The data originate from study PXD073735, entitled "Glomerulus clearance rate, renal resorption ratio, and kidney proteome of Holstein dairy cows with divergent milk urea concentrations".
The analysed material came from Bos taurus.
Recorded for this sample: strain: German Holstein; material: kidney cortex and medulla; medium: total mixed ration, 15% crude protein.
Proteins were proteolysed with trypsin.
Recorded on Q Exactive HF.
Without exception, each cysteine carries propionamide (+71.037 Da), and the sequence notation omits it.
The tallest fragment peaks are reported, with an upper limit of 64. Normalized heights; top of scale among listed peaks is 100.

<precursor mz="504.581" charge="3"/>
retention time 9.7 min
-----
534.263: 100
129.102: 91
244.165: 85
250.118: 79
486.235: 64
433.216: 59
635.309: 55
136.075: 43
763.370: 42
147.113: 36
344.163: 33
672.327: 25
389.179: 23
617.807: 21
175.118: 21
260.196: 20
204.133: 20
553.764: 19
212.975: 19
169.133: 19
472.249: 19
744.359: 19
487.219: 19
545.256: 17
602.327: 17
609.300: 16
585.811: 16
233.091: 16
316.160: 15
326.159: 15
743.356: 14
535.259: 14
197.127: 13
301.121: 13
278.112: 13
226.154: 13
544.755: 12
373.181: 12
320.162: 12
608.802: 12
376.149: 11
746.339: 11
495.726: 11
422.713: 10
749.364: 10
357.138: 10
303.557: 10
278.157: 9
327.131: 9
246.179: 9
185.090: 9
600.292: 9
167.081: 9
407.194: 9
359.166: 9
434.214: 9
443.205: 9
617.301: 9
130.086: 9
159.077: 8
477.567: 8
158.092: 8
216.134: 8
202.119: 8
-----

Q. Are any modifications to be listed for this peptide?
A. Yes. Modification entry: oxidation on M6.

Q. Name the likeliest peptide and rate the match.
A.
- NYKPVM[+15.9949]QTTGNSR: 99%

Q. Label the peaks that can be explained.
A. 136.075 -> Imm-Y | 158.092 -> y_1-NH3 | 159.077 -> int(TG) | 169.133 -> int(PV-CO) | 175.118 -> y_1 | 197.127 -> int(PV) | 226.154 -> int(KP) | 250.118 -> a_2 | 278.112 -> b_2 | 344.163 -> int(PVM[+15.9949]) | 359.166 -> y_3-NH3 | 373.181 -> y_7-H2O++ | 389.179 -> b_3-NH3 | 433.216 -> y_4 | 486.235 -> b_4-NH3 | 534.263 -> y_5 | 544.755 -> y_10-H2O++ | 545.256 -> y_10-NH3++ | 553.764 -> y_10++ | 585.811 -> y_11-CH4SO++ | 602.327 -> b_5 | 608.802 -> y_11-H2O++ | 609.300 -> y_11-NH3++ | 617.301 -> y_6-H2O | 617.807 -> y_11++ | 635.309 -> y_6 | 746.339 -> y_7-NH3 | 749.364 -> b_6 | 763.370 -> y_7

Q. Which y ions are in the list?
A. y1, y4, y5, y6, y7, y10 and y11.

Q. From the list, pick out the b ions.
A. b2, b5 and b6.

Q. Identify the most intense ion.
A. m/z 534.263 is assigned as y_5, that is, the last 5 residues (TGNSR), charge 1+.